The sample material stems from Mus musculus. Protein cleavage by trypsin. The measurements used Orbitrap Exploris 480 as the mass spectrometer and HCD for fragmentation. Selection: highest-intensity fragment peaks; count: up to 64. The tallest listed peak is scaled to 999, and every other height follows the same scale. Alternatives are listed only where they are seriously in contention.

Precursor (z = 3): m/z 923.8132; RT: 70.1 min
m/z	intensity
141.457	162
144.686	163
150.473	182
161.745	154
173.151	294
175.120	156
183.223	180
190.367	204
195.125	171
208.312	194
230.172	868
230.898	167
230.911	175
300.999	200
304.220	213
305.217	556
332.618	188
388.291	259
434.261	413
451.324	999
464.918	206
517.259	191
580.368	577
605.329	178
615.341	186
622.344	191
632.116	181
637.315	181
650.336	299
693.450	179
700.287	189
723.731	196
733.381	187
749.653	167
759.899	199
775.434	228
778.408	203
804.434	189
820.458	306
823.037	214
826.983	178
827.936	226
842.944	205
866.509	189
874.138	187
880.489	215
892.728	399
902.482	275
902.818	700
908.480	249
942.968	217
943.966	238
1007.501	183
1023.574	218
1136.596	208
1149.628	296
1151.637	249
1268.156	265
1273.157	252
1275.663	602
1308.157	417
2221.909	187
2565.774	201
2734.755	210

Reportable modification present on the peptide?
Yes, the peptide bears a TMTpro tag on the N-terminus, oxidation on M4, a TMTpro tag on K5 and a TMTpro tag on K15.

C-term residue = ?
Residue: lysine (K).

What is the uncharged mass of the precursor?
The m/z less the proton mass (1.00728), all multiplied by 3, is 2768.418 Da.

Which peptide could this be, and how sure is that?
(+304.21)-ESEM(+15.99)K(+304.21)MEEQSDQLEK(+304.21), probability 0.95 or (+304.21)-ESEMK(+304.21)M(+15.99)EEQSDQLEK(+304.21), probability 0.05

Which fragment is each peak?
451.32: y1
580.37: y2
693.45: y3
1023.57: y6
1151.64: y7
434.26: b1
650.34: b3
615.34: b5++
622.34: a3
902.48: precursor-CH4SO+++
305.22: intact tag
902.82: precursor-CH4SO+++ M+1

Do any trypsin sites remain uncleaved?
1; cleavage was missed after K5.

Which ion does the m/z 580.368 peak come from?
The peak at m/z 580.368 belongs to y2, i.e. the last 2 residues (EK), charge 1+.